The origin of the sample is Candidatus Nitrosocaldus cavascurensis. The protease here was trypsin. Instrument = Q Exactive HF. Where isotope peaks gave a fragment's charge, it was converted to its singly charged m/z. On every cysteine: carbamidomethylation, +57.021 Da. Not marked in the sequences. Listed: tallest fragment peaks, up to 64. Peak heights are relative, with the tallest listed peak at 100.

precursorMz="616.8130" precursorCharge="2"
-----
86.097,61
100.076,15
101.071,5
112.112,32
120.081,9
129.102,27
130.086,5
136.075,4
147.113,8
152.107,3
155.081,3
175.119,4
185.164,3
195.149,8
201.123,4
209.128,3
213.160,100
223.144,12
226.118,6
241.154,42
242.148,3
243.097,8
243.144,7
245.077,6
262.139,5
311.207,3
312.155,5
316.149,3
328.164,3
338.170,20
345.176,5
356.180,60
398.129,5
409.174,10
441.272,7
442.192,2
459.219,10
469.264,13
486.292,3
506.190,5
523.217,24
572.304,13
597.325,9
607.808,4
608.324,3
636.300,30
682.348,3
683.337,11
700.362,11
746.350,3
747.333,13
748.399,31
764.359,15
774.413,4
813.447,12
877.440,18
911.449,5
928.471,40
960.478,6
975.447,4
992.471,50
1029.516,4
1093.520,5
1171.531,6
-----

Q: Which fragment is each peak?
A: {"147.11": "y(1) +K", "262.14": "y(2) +D", "409.17": "y(3) +M(+15.99)", "523.22": "y(4) +N", "636.30": "y(5) +L", "764.36": "y(6) +Q", "877.44": "y(7) +L", "992.47": "y(8) +D", "1093.52": "y(9) +T", "241.15": "b(2) +(+26.02)-IT", "356.18": "b(3) +D", "469.26": "b(4) +L", "597.33": "b(5) +Q", "129.10": "y(1)-H2O", "130.09": "y(1)-NH3", "345.18": "y(3)-CH4SO", "459.22": "y(4)-CH4SO", "506.19": "y(4)-NH3", "572.30": "y(5)-CH4SO", "700.36": "y(6)-CH4SO", "746.35": "y(6)-H2O", "747.33": "y(6)-NH3", "813.45": "y(7)-CH4SO", "928.47": "y(8)-CH4SO", "975.45": "y(8)-NH3", "1029.52": "y(9)-CH4SO", "223.14": "b(2)-H2O", "338.17": "b(3)-H2O", "112.11": "a(1)", "213.16": "a(2)", "441.27": "a(4)", "607.81": "prec-H2O^2", "242.15": "internal-LQ", "86.10": "Imm-L/I", "101.07": "Imm-Q"}

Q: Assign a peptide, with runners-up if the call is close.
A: (+26.02)-ITDLQLNM(+15.99)DK
Posterior probability: 85%
Close rivals: something unlisted, probability 15%